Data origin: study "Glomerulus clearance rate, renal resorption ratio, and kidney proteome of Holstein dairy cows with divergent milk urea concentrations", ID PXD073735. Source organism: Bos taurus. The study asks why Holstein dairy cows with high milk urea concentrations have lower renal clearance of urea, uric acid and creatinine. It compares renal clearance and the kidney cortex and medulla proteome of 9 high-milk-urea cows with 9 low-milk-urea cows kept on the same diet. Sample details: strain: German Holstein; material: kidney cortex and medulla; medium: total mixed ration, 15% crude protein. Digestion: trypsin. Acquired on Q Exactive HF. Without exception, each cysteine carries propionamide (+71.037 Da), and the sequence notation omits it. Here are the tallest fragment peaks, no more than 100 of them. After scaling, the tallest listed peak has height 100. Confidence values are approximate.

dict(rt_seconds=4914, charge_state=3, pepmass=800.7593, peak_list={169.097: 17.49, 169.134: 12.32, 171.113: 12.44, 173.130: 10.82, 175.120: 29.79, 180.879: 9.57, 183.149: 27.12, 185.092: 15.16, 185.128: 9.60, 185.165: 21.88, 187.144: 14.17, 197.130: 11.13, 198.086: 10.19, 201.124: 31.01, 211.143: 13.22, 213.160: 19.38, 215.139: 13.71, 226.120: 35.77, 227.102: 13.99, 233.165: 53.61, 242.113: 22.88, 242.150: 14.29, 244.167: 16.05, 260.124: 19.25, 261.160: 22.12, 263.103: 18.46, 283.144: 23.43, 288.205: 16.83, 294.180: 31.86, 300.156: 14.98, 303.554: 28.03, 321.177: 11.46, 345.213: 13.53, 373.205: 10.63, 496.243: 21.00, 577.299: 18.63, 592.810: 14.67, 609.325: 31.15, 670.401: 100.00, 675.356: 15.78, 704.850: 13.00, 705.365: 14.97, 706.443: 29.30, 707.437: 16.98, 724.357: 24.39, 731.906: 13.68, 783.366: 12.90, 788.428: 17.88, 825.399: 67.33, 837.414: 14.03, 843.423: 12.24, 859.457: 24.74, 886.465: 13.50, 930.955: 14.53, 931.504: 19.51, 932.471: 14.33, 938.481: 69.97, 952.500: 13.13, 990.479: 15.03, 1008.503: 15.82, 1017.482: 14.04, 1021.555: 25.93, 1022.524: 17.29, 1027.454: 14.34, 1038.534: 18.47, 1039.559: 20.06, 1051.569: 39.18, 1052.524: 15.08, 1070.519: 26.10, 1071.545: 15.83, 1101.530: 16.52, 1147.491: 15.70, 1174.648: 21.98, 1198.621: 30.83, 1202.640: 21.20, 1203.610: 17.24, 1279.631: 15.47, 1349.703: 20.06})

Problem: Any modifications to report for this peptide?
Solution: Negative.

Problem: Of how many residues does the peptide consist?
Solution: Residue count: 21.

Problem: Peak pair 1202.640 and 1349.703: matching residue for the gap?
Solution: That is a gap of 147.063, so it matches phenylalanine (F) (residue mass 147.068).

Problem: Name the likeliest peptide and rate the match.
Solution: GFRPVIPQGSYFLITDISDFK (0.99)

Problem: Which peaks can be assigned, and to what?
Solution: 294.180 [y2], 496.243 [y4], 592.810 [b11-H2O^2], 609.325 [y5], 670.401 [b6], 675.356 [b12^2], 724.357 [y6], 731.906 [b13^2], 788.428 [b14^2], 825.399 [y7], 938.481 [y8], 1021.555 [b10-H2O], 1022.524 [b10-NH3], 1039.559 [b10], 1051.569 [y9], 1198.621 [y10], 1202.640 [b11], 1349.703 [b12]